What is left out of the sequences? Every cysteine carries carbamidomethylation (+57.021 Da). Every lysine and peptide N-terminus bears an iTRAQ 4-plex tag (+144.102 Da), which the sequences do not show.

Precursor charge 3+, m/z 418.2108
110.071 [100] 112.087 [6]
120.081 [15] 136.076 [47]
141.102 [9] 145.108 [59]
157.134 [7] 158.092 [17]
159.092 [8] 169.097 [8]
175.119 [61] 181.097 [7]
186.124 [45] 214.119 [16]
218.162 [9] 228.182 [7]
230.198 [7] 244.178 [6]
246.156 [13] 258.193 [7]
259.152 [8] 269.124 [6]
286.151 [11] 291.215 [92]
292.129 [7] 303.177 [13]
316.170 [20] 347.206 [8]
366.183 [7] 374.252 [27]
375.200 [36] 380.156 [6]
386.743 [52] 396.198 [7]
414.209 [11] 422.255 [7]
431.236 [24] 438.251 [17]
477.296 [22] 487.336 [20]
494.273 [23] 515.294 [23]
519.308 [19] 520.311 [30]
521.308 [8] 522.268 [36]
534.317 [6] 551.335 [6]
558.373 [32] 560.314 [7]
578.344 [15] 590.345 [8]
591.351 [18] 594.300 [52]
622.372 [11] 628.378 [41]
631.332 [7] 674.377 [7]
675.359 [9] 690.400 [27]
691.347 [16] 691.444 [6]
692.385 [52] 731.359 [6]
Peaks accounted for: [(175.119, "y1 +R"), (303.177, "y2 +Q"), (431.236, "y3 +Q"), (594.300, "y4 +Y"), (731.359, "y5 +H"), (366.183, "y5(2+)"), (246.156, "b1 +T"), (375.200, "b2 +E"), (522.268, "b3 +F"), (158.092, "y1-NH3"), (286.151, "y2-NH3"), (414.209, "y3-NH3"), (218.162, "a1"), (347.206, "a2"), (494.273, "a3"), (110.071, "imm(H)"), (112.087, "imm(R-NH3)"), (120.081, "imm(F)"), (136.076, "imm(Y)"), (145.108, "whole tag")]
Match: TEFHYQQR
P(correct): 99%
Lower-ranked matches: none close
Modified residues: only the fixed ones
Monoisotopic mass: 1251.6118 Da
Share of listed intensity explained: 42%
Bond coverage: 7 of 7
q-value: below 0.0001
From protein: Coiled-coil domain-containing protein 40 (Ccdc40, Q8BI79)
Precursor neutral mass: 1251.611 Da
Order not shown by the fragments: none

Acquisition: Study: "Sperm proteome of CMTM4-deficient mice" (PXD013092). The biological source of the sample is Mus musculus. Sample details: material: sperm; itraq mix: Cmtm4 knockout and wild type. Proteins were cut into peptides with trypsin. The data come from Q Exactive.